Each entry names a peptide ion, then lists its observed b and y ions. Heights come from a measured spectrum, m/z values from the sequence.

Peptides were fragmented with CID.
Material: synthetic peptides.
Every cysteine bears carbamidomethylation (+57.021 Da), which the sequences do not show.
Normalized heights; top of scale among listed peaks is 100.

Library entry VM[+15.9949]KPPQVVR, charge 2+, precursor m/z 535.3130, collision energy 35
175.1190 3 y1
247.1111 20 b2
251.1608 1 y4²⁺
274.1874 1 y2
285.1594 1 b5²⁺
299.6872 1 y5²⁺
348.2136 7 y6²⁺
349.1887 1 b6²⁺
373.2558 1 y3
375.2061 7 b3
398.7229 1 b7²⁺
412.2610 22 y7²⁺
472.2588 2 b4
485.7787 13 y8²⁺
501.3144 2 y4
598.3671 6 y5
695.4199 100 y6
796.4386 1 b7
823.5148 20 y7
895.5070 3 b8
970.5502 1 y8

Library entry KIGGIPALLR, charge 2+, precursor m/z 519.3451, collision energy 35
175.1190 2 y1
242.1863 6 b2
285.1921 1 y5²⁺
288.2030 1 y2
299.2078 1 b3
319.2052 1 b7²⁺
356.2292 2 b4
370.2449 1 y7²⁺
398.7556 1 y8²⁺
401.2871 1 y3
455.2976 1 y9²⁺
469.3133 21 b5
472.3242 1 y4
566.3661 1 b6
569.3770 67 y5
637.4032 1 b7
682.4610 4 y6
739.4825 7 y7
750.4872 2 b8
796.5040 100 y8
863.5713 3 b9
909.5880 49 y9

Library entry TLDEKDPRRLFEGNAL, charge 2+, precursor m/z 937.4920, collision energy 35
317.1819 1 y3
330.1660 1 b3
374.2034 1 y4
459.2086 3 b4
460.2534 1 y8²⁺
478.2458 1 b8²⁺
503.2460 1 y5
538.3040 1 y9²⁺
556.2964 1 b9²⁺
586.8304 93 y10²⁺
587.3035 93 b5
612.8384 1 b10²⁺
644.3439 2 y11²⁺
650.3144 1 y6
686.3726 3 b11²⁺
702.3304 49 b6
708.3913 7 y12²⁺
750.8939 22 b12²⁺
772.9126 45 y13²⁺
779.4046 2 b13²⁺
799.3832 3 b7
830.4261 5 y14²⁺
836.4261 6 b14²⁺
871.9446 8 b15²⁺
886.9681 1 y15²⁺
919.4996 13 y8
955.4843 2 b8
1075.6007 1 y9
1111.5854 1 b9
1172.6534 100 y10
1224.6696 1 b10
1287.6804 1 y11
1371.7379 1 b11
1415.7754 1 y12
1500.7805 1 b12
1557.8020 1 b13
1659.8448 1 y14

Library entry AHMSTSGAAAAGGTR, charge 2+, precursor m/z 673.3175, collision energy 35
209.1033 31 b2
276.1666 1 y2
302.1641 1 y7²⁺
333.1881 2 y3
340.1438 42 b3
366.1934 1 y9²⁺
372.1607 1 b8²⁺
390.2096 14 y4
407.6793 1 b9²⁺
427.1758 9 b4
443.1978 1 b10²⁺
460.2332 1 y11²⁺
461.2467 16 y5
507.2271 1 b12²⁺
528.2235 7 b5
532.2838 19 y6
535.7378 1 b13²⁺
569.2695 2 y13²⁺
586.2617 1 b14²⁺
603.3209 22 y7
615.2555 13 b6
637.7990 23 y14²⁺
674.3580 1 y8
731.3795 35 y9
743.3141 15 b8
814.3512 16 b9
818.4115 40 y10
885.3883 14 b10
919.4592 28 y11
956.4254 13 b11
1006.4912 82 y12
1013.4469 3 b12
1070.4684 1 b13
1137.5317 100 y13
1171.5160 2 b14
1274.5906 1 y14

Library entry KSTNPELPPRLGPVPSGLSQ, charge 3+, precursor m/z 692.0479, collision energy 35
216.1161 1 b4²⁺
216.1343 1 b2
234.1084 4 y2
317.1819 1 b3
329.1638 1 b6²⁺
347.1925 1 y3
385.7058 1 b7²⁺
404.2140 1 y4
431.2249 1 b4
434.2322 1 b8²⁺
482.7585 1 b9²⁺
491.2460 1 y5
528.2776 1 b5
560.8091 7 b10²⁺
588.2988 30 y6
617.3511 5 b11²⁺
645.8619 3 b12²⁺
652.8697 11 y13²⁺
657.3203 3 b6
709.4117 1 y14²⁺
743.9225 100 b14²⁺
770.4043 5 b7
784.4199 1 y8
792.4489 2 b15²⁺
822.4594 1 y16²⁺
835.9648 7 b16²⁺
841.4414 2 y9
864.4756 12 b17²⁺
867.4570 1 b8
879.4809 1 y17²⁺
921.0176 67 b18²⁺
954.5255 1 y10
964.5098 62 b9
964.5336 62 b19²⁺
973.5208 3 y19²⁺
1110.6266 1 y11
1120.6110 1 b10
1207.6793 1 y12
1233.6949 1 b11
1304.7321 1 y13
1486.8376 1 b14

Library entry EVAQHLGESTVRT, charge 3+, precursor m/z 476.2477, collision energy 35
188.1212 1 y3²⁺
229.1183 6 b2
238.6450 6 y4²⁺
276.1666 16 y2
282.1610 51 y5²⁺
300.1554 4 b3
346.6823 5 y6²⁺
368.1928 2 b7²⁺
375.1931 100 y7²⁺
375.2350 100 y3
428.2140 1 b4
431.7351 7 y8²⁺
432.7141 14 b8²⁺
476.2302 1 b9²⁺
476.2827 1 y4
500.2645 93 y9²⁺
563.3148 72 y5
564.2938 57 y10²⁺
565.2729 15 b5
576.2882 2 b11²⁺
599.8124 73 y11²⁺
649.3466 1 y12²⁺
654.3387 7 b12²⁺
678.3569 1 b6
692.3574 11 y6
735.3784 1 b7
749.3788 7 y7
862.4629 1 y8
864.4210 1 b8
951.4531 1 b9
999.5218 1 y9

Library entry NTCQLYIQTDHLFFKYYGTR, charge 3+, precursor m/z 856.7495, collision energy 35
248.6293 1 y4²⁺
276.1666 2 y2
330.1610 2 y5²⁺
333.1881 5 y3
376.1285 6 b3
394.2085 2 y6²⁺
496.2514 9 y4
504.1871 13 b4
597.8190 19 y9²⁺
617.2712 21 b5
659.3148 19 y5
666.3484 47 y10²⁺
723.8619 6 y11²⁺
744.3510 11 b12²⁺
774.3857 50 y12²⁺
780.3345 32 b6
787.4097 12 y6
838.4150 100 y13²⁺
893.4186 4 b7
934.4781 13 y7
955.4669 1 b15²⁺
1021.4772 5 b8
1036.9985 4 b16²⁺
1081.5465 9 y8
1118.5303 3 b17²⁺
1122.5248 2 b9
1147.0410 2 b18²⁺
1194.6306 5 y9
1227.5991 2 y19²⁺
1237.5518 4 b10
1331.6896 9 y10
1374.6107 3 b11
1487.6947 2 b12
1547.7642 1 y12
1634.7632 2 b13
1675.8228 1 y13
1781.8315 1 b14

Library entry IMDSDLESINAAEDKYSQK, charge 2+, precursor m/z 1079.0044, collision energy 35
360.1588 3 b3
362.2034 9 y3
447.1908 1 b4
520.2563 1 y9²⁺
525.2667 19 y4
562.2177 11 b5
577.2778 1 y10²⁺
633.8199 1 y11²⁺
653.3617 37 y5
675.3018 6 b6
677.3359 6 y12²⁺
768.3887 26 y6
798.3992 30 y14²⁺
804.3444 12 b7
816.8747 1 b15²⁺
891.3764 10 b8
897.4312 24 y7
898.4064 8 b16²⁺
899.4287 40 y16²⁺
956.9421 34 y17²⁺
968.4683 45 y8
1004.4605 9 b9
1005.9517 7 b18²⁺
1022.4624 17 y18²⁺
1039.5055 39 y9
1118.5034 6 b10
1153.5483 100 y10
1189.5405 15 b11
1260.5776 4 b12
1266.6324 28 y11
1353.6644 83 y12
1389.6202 4 b13
1482.7070 34 y13
1504.6472 11 b14
1595.7911 17 y14
1632.7422 3 b15
1710.8181 3 y15
1795.8054 11 b16
1797.8501 3 y16
1882.8375 4 b17
1912.8771 2 y17

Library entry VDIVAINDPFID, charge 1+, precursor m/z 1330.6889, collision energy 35
394.1973 1 y3
427.2551 2 b4
491.2500 17 y4
498.2922 9 b5
606.2770 5 y5
611.3763 19 b6
720.3199 25 y6
725.4192 13 b7
833.4039 14 y7
840.4462 62 b8
904.4411 37 y8
937.4989 1 b9
1003.5095 7 y9
1084.5674 39 b10
1116.5935 4 y10
1197.6514 100 b11
1231.6205 1 y11

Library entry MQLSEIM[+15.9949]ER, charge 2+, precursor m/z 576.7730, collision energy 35
175.1190 1 y1
260.1064 43 b2
304.1616 3 y2
347.1654 1 y5²⁺
373.1904 24 b3
390.6815 1 y6²⁺
447.2235 2 y7²⁺
451.1969 12 y3
460.2224 5 b4
511.2528 6 y8²⁺
564.2810 18 y4
589.2650 3 b5
693.3236 14 y5
702.3491 4 b6
780.3557 67 y6
849.3845 2 b7
893.4397 100 y7
978.4271 2 b8
1021.4983 3 y8